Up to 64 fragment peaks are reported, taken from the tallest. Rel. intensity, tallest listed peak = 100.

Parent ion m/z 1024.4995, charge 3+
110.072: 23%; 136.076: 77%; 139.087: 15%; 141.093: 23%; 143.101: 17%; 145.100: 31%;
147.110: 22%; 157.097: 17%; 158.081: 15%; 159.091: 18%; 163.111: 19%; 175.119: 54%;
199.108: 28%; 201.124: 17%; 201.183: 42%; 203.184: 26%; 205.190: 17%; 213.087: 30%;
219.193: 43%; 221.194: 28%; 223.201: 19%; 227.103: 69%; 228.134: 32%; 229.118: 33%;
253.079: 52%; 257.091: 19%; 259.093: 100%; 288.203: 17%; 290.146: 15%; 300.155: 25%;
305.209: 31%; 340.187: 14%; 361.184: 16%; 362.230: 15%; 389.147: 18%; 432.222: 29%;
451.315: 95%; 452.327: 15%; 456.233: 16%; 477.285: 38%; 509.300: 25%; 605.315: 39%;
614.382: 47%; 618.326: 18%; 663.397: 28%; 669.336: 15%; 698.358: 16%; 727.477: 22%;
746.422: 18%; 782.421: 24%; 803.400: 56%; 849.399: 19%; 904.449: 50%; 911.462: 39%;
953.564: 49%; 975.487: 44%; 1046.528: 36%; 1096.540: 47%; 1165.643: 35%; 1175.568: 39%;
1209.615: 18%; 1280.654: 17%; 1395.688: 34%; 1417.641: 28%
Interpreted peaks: 175.119 [y1], 290.146 [y2], 300.155 [internal LEG], 361.184 [y3], 362.230 [b1], 389.147 [internal EC[+57.0215]V], 432.222 [y4], 509.300 [b2], 618.326 [y6], 669.336 [b3], 782.421 [b4], 803.400 [y8], 904.449 [y9], 911.462 [b5], 975.487 [y10], 1046.528 [y11], 1096.540 [b7], 1175.568 [y12], 1209.615 [b8], 1280.654 [b9], 1395.688 [b10], 1417.641 [y14-NH3]
First choice: [+304.2054]-GFC[+57.0215]LEGQLADIEC[+57.0215]VEAATGQSVAADR 0.99
Molecular formula: C121[13C]7H207N36[15N]O46S2 | Calculated monoisotopic mass: 3070.4643 Da | Matched intensity: 33% | Cleavages seen: 19 of 25 | Precursor neutral mass: 3070.477 Da | Peptide ends: one end was not made by the enzyme | Residues the ladder does not order: G6-Q7, I11-V14, G19-Q20, S21-V22

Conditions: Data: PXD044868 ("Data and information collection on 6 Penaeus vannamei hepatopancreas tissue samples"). Sample species: Penaeus vannamei. Shrimp (Penaeus vannamei) were injected with dsRNA against interferon regulatory factor (PvIRF) or control EGFP dsRNA, then infected with white spot syndrome virus 12 h later. Hepatopancreas was collected 12 h after infection, pooled into three subgroups per group, and profiled by iTRAQ quantitative proteomics. Conditions of this sample: material: hepatopancreas; treatment: white spot syndrome virus infection; time: 12 h post infection. Proteins were cut into peptides with trypsin. The measurements were made on Q Exactive HF.